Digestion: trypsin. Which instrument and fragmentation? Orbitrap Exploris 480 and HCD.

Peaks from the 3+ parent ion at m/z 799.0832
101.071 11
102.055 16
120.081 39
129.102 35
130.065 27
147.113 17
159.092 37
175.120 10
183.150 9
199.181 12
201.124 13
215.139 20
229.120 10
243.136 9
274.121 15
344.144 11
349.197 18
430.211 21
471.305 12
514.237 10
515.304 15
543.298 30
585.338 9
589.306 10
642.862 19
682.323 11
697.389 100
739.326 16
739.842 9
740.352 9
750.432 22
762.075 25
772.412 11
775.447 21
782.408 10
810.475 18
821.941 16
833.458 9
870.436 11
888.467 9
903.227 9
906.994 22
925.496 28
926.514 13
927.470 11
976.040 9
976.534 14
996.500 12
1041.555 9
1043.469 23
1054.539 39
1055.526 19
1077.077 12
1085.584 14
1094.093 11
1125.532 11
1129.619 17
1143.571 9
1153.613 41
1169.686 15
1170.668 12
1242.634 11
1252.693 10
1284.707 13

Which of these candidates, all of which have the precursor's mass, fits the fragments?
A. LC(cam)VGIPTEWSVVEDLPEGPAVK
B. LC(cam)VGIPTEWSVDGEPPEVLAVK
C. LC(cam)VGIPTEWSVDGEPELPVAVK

Option: A; peptide: LC(cam)VGIPTEWSVVEDLPEGPAVK. b and y ions matched in the spectrum: 14 for A, 9 for B and 9 for C.

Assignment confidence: 99%
Identified fragments: y7+ = 697.389, y11+ = 1153.613, y10+ = 1054.539, imm(W) = 159.092, y1-H2O+ = 129.102, b5+ = 543.298, y9+ = 925.496, b4+ = 430.211, y7++ = 349.197, y8+ = 810.475, y1+ = 147.113, imm(E) = 102.055, b2+ = 274.121, a5+ = 515.304, b10-H2O+ = 1125.532, int VED = 344.144, b8+ = 870.436, b11+ = 1242.634, y12+ = 1252.693, b10+ = 1143.571